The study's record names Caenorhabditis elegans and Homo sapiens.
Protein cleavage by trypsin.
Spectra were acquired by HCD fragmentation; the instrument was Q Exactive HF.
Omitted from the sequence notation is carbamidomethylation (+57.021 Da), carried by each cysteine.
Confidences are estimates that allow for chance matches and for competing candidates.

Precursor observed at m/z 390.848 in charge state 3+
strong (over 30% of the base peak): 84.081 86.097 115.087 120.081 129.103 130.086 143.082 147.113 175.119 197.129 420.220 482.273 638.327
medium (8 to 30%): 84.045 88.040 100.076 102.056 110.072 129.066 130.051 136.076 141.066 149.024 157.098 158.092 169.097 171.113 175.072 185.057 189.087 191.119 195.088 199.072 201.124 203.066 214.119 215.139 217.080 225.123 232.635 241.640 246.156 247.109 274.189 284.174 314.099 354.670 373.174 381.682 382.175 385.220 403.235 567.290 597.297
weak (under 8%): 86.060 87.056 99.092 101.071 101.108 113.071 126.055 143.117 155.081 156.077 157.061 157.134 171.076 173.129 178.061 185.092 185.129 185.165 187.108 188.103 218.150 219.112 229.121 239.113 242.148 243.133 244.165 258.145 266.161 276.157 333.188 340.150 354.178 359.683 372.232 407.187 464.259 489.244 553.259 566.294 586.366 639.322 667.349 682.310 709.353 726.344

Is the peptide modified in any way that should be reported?
No, there is none to report.

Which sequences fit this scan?
ELDSEDPTHK - 99%

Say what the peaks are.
[(147.113, "y1"), (284.174, "y2"), (385.220, "y3"), (482.273, "y4"), (241.640, "y4^2+"), (597.297, "y5"), (726.344, "y6"), (407.187, "y7^2+"), (243.133, "b2"), (129.103, "y1-H2O"), (130.086, "y1-NH3"), (266.161, "y2-H2O"), (464.259, "y4-H2O"), (232.635, "y4-H2O^2+"), (354.670, "y6-H2O^2+"), (225.123, "b2-H2O"), (340.150, "b3-H2O"), (102.056, "a1"), (215.139, "a2"), (84.045, "Imm-E-H2O"), (84.081, "Imm-K-NH3"), (86.097, "Imm-L/I"), (88.040, "Imm-D"), (101.108, "Imm-K"), (110.072, "Imm-H")]
Probable co-eluting peptide: AAAFSSAR (2+), giving b2 143.082, y1 175.119, b3 214.119, y2 246.156, y3 333.188, y4 420.220, y5 567.290, y6 638.327